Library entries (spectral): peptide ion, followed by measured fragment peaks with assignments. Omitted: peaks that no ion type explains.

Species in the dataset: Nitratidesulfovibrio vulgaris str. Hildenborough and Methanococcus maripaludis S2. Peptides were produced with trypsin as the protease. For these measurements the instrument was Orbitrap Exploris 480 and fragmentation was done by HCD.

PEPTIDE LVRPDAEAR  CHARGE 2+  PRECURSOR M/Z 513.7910
102.056; 4.4 E immonium
112.087; 10.6 R-NH3 immonium
129.114; 2.7 R immonium
157.109; 3.6 y1-H2O
158.093; 13.5 y1-NH3
175.120; 44.4 y1
185.166; 21.1 a2
213.161; 8.8 b2
229.132; 8.3 y2-NH3
246.157; 92.7 y2
329.664; 5.4 y6^2+
352.235; 4.6 b3-NH3
369.263; 25.1 b3
399.198; 8.2 y7-NH3^2+
407.712; 5.3 y7^2+
446.238; 38.3 y4
484.205; 2.9 int PDAEA
504.784; 12.0 prec-H2O^2+
581.344; 43.9 b5
652.376; 12.7 b6
658.319; 64.1 y6
753.433; 20.4 a7
781.424; 100.0 b7
797.393; 23.2 y7-NH3
824.468; 7.5 a8
852.467; 18.9 b8
896.464; 6.1 y8-NH3
Confidence: almost certain, 99%

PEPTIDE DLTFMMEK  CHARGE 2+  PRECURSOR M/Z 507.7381
102.055; 3.1 E immonium
104.053; 2.8 M immonium
120.081; 8.5 F immonium
129.103; 10.1 y1-H2O
130.087; 4.1 y1-NH3
147.113; 9.6 y1
197.129; 2.0 int LT-H2O
201.124; 100.0 a2
215.140; 1.4 int LT
221.130; 8.0 int TF-CO
229.119; 16.5 b2
231.115; 1.5 int TF-H2O
235.094; 1.7 int MM-CO
249.125; 9.7 int TF
251.122; 2.0 int FM-CO
258.146; 7.0 y2-H2O
261.092; 3.7 int ME
263.090; 2.3 int MM
276.157; 9.3 y2
279.119; 3.7 int FM
312.156; 4.5 b3-H2O
330.166; 3.8 b3
380.165; 11.8 int TFM
392.134; 3.1 int MME
407.197; 17.8 y3
410.156; 1.8 int FMM
459.228; 1.4 b4-H2O
498.735; 2.8 prec-H2O^2+
511.206; 2.3 int TFMM
538.239; 23.9 y4
590.270; 1.8 b5-H2O
685.308; 23.4 y5
721.312; 1.0 b6-H2O
786.356; 50.0 y6
Confidence: almost certain, 99%

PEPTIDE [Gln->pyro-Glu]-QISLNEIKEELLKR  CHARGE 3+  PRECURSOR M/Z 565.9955
102.055; 4.0 E immonium
173.129; 24.5 int IS-CO
175.119; 11.2 y1
183.113; 1.4 int IS-H2O
197.129; 46.4 a2
200.140; 3.4 y3-NH3^2+
201.123; 7.7 int IS
208.653; 1.2 y3^2+
216.099; 1.7 int NE-CO
225.124; 5.8 b2
226.084; 2.2 int NE-H2O
228.135; 3.6 int LN
242.188; 1.8 int IK
244.093; 12.6 int NE
265.195; 2.9 y4^2+
284.163; 1.6 a3
294.147; 2.2 b3-H2O
303.215; 6.9 y2
312.156; 15.2 b3
315.167; 3.8 int SLN
320.711; 3.3 y5-H2O^2+
329.717; 3.5 y5^2+
357.178; 6.7 int LNE
371.232; 1.5 int EIK
385.233; 1.5 y6-H2O^2+
387.189; 1.7 int KEE
394.240; 1.8 y6^2+
397.245; 5.1 a4
407.229; 5.1 b4-H2O
416.298; 13.0 y3
425.240; 3.6 b4
444.210; 5.3 int SLNE
449.773; 3.0 y7-NH3^2+
458.286; 20.8 y7^2+
462.278; 8.5 y11^3+
491.289; 23.9 y12^3+
500.273; 2.3 int EIKE
514.828; 22.9 y8^2+
529.386; 12.9 y4
539.283; 2.7 b5
559.988; 3.2 prec-H2O^3+
560.320; 4.3 prec-NH3^3+
570.344; 16.7 y9-H2O^2+
579.350; 20.5 y9^2+
627.367; 4.3 y10-H2O^2+
627.858; 29.6 y10-NH3^2+
636.371; 100.0 y10^2+
658.424; 13.4 y5
668.324; 7.7 b6
684.401; 6.9 y11-NH3^2+
692.913; 25.6 y11^2+
727.428; 4.5 y12-H2O^2+
727.917; 14.5 y12-NH3^2+
736.428; 66.4 y12^2+
769.459; 2.1 y6-H2O
787.468; 26.0 y6
915.565; 20.8 y7
1028.651; 7.7 y8
1038.543; 3.5 b9
1157.685; 1.9 y9
1167.595; 3.5 b10
Confidence: almost certain, 99%